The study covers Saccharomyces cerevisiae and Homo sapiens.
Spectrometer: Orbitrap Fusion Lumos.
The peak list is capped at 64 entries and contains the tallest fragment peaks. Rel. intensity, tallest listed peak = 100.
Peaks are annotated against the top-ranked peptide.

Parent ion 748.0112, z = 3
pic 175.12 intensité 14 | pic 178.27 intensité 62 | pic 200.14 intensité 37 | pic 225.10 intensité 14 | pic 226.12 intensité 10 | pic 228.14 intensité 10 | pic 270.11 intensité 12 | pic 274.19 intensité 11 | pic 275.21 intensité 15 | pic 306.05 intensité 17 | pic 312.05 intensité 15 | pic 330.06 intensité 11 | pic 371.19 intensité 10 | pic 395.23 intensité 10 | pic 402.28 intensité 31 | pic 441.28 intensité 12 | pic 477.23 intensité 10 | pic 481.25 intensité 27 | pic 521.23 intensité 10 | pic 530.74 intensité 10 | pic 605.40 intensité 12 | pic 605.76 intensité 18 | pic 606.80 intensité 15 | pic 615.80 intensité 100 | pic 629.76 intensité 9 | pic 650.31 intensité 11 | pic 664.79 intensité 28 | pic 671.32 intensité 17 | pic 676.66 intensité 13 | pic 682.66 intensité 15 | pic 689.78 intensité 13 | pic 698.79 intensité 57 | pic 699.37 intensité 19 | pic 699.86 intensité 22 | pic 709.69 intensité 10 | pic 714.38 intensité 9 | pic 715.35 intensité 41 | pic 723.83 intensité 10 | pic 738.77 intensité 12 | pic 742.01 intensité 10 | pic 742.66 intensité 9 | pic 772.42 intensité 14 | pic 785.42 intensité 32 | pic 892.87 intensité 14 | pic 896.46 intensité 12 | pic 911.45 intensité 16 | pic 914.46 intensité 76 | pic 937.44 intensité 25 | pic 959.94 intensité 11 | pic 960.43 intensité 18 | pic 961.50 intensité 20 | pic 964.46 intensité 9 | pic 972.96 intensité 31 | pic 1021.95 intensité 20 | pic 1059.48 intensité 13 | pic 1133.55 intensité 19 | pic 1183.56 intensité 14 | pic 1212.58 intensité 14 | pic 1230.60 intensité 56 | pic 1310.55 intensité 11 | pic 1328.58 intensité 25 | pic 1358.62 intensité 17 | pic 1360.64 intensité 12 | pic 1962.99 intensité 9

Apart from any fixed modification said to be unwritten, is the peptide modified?
Affirmative: phosphorylation on S16.

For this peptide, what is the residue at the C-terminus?
Lysine, written K.

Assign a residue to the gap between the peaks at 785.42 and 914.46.
Delta = 129.04; match: glutamate (E) (residue mass 129.04).

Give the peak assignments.
200.14 b2+
270.11 int(PGD)
275.21 y2+
371.19 int(AGLE)
395.23 y7-H3PO4++
441.28 b5+
481.25 y9-H3PO4++
521.23 y9-H2O++
605.40 y5+
615.80 y12-H3PO4++
664.79 y12++
714.38 b8+
715.35 precursor-H3PO4+++
742.01 precursor-H2O+++
785.42 b9+
892.87 y17-NH3++
896.46 b10-H2O+
914.46 b10+
937.44 y19-H3PO4++
961.50 y9-H3PO4+
972.96 y20-H3PO4++
1021.95 y20++
1059.48 y9+
1133.55 y11-H3PO4+
1183.56 b13+
1230.60 y12-H3PO4+
1328.58 y12+

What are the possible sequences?
AKAGLESGAEPGDGDS[+79.9663]DTTKKK (high, 95%)